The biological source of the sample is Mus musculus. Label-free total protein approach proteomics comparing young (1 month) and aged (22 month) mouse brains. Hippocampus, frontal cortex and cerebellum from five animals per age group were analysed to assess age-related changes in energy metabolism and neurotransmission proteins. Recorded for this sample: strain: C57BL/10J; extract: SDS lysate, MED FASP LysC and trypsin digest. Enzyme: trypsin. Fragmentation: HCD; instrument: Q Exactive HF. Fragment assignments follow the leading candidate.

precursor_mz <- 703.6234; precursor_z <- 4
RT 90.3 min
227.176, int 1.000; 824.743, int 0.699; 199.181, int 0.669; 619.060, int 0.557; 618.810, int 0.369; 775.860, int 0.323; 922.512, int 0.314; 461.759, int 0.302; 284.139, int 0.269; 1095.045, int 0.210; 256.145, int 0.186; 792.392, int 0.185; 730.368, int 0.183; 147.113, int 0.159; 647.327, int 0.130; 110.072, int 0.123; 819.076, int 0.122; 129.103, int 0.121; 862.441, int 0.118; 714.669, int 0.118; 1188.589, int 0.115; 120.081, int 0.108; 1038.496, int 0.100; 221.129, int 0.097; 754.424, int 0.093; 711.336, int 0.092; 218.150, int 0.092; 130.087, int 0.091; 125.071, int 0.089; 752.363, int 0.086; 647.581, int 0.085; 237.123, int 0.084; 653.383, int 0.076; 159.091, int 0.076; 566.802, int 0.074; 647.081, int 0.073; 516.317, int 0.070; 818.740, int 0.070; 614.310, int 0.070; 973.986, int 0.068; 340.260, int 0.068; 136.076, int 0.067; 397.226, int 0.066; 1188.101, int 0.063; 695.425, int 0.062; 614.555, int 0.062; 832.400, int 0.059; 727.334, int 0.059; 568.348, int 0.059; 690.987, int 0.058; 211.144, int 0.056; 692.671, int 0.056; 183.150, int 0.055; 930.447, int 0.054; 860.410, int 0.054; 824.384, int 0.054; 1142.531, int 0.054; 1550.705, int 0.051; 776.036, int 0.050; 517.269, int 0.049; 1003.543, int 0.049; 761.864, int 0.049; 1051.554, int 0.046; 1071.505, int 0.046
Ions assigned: 147.11 y1 | 218.15 y2 | 516.32 y5 | 754.42 y7 | 922.51 y9 | 461.76 y9^2 | 1051.55 y10 | 860.41 y16^2 | 973.99 y18^2 | 1038.50 y19^2 | 692.67 y19^3 | 1095.05 y20^2 | 730.37 y20^3 | 792.39 y21^3 | 824.74 y22^3 | 618.81 y22^4 | 862.44 y23^3 | 647.08 y23^4 | 227.18 b2 | 340.26 b3 | 129.10 y1-H2O | 130.09 y1-NH3 | 199.18 a2 | 183.15 int. LP-CO | 211.14 int. LP | 256.15 int. PW-CO | 284.14 int. PW | 397.23 int. LPW | 110.07 imm(H) | 159.09 imm(W) | 619.06 y22^4 isotope | 647.33 y23^4 isotope | 647.58 y23^4 2nd isotope
Proposed peptide: LLLPWLEARIHEGCEEPATHNALAK
Assignment confidence: very strong
Elemental formula: C126H199N35O36S; Error: +3.8 ppm; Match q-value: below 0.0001; Order not shown by the fragments: A8-R9, I10-E15, P17-A18, T19-H20, N21-L23